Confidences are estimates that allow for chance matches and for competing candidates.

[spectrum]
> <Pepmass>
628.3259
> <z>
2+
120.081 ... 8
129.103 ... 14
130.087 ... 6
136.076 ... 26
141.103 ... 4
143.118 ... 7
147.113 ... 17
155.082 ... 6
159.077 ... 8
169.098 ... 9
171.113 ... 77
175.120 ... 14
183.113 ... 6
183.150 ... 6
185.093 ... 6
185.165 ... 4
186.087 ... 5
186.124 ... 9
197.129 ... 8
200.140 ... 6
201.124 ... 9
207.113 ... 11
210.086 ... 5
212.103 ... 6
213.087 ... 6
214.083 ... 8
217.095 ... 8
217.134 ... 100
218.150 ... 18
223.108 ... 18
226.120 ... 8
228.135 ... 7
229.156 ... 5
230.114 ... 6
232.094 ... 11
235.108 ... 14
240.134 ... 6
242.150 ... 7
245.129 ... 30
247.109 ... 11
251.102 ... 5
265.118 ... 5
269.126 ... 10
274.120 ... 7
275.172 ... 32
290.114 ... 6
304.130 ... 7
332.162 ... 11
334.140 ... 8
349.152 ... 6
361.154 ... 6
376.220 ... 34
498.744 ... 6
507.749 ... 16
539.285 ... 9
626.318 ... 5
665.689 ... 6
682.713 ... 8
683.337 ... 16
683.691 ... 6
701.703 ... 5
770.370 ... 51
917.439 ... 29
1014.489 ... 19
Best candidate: IGAPFSGSYTGAK 99%
Mods: none | Chemical formula: C57H86N14O18 | Calculated monoisotopic mass: 1254.6245 Da | Error: +10.2 ppm | Backbone bonds with an ion: 11 of 12 | Species: Mytilus galloprovincialis | Neutral mass: 1254.637 Da | Order taken from the database: I1-G2
Peak identities: immonium F at 120.081, y1-18 at 129.103, y1-17 at 130.087, immonium Y at 136.076, internal AP-28 at 141.103, a2 at 143.118, y1 at 147.113, internal TG at 159.077, internal AP at 169.098, b2 at 171.113, y2-18 at 200.140, y2-17 at 201.124, internal FS-28 at 207.113, internal TGA-18 at 212.103, internal SGS-18 at 214.083, internal PF-28 at 217.134, y2 at 218.150, internal SY-28 at 223.108, internal GAP at 226.120, internal TGA at 230.114, internal SGS at 232.094, internal FS at 235.108, b3 at 242.150, internal PF at 245.129, internal YT-18 at 247.109, internal SY at 251.102, internal YT at 265.118, y3 at 275.172, internal PFS at 332.162, y4 at 376.220, y10-18^2 at 498.744, y10^2 at 507.749, y5 at 539.285, y6 at 626.318, y7 at 683.337, y8 at 770.370, y9 at 917.439, y10 at 1014.489

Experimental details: Organism of origin: Mytilus galloprovincialis. The sample: material: digestive gland. Proteins were cut into peptides with trypsin. The experiment used LTQ Orbitrap Velos as its mass spectrometer.